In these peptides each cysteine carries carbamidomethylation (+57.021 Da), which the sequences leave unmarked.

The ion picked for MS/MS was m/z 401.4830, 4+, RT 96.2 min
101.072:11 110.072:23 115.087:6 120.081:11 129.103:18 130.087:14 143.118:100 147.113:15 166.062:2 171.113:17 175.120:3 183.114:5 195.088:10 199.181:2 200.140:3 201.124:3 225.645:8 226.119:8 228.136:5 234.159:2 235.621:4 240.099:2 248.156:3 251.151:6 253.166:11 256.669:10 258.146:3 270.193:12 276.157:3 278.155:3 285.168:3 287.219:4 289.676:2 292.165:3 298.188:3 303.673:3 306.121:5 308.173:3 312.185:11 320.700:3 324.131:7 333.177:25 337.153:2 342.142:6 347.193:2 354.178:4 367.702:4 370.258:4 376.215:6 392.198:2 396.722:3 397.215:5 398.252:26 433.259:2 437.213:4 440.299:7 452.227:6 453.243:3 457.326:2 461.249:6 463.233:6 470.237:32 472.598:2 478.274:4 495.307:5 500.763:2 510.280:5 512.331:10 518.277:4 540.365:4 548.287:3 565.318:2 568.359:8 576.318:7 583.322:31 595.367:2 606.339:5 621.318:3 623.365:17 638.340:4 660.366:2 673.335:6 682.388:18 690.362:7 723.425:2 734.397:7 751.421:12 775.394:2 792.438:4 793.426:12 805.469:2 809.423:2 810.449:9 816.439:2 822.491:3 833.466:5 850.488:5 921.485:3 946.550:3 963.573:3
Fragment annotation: 147.113 y1 +K, 276.157 y2 +E, 333.177 y3 +G, 470.237 y4 +H, 235.621 y4^2+, 583.322 y5 +I, 292.165 y5^2+, 682.388 y6 +V, 228.136 y6^3+, 810.449 y7 +Q, 660.366 y11^2+, 478.274 y12^3+ +L, 171.113 b2 +GL, 440.299 b4 +LR, 568.359 b5 +Q, 129.103 y1-18, 130.087 y1-17, 258.146 y2-18, 452.227 y4-18, 792.438 y7-18, 793.426 y7-17, 396.722 y7-18^2+, 397.215 y7-17^2+, 921.485 y8-17, 461.249 y8-17^2+, 143.118 a2, 540.365 a5, 195.088 internal HG, 226.119 internal QP, 251.151 internal IH, 270.193 internal LR, 285.168 internal RQ, 306.121 internal HGE-18, 308.173 internal IHG, 324.131 internal HGE, 354.178 internal QPQ, 398.252 internal LRQ, 437.213 internal IHGE, 495.307 internal LRQP, 510.280 internal RQPQ, 101.072 immonium Q, 110.072 immonium H
Best candidate: GLLRQPQQVIHGEK, confident
Modified residues: none
Molecular formula: C70H119N23O20
Monoisotopic mass: 1601.9002 Da
Precursor mass error: +1.7 ppm
Share of listed intensity explained: 65%
Bond coverage: 11 of 13
Organism: Homo sapiens

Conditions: The sample is from Homo sapiens. Experimental condition: material: cell line; strain: PEO1. Digestion enzyme: trypsin. The experiment used HCD for fragmentation.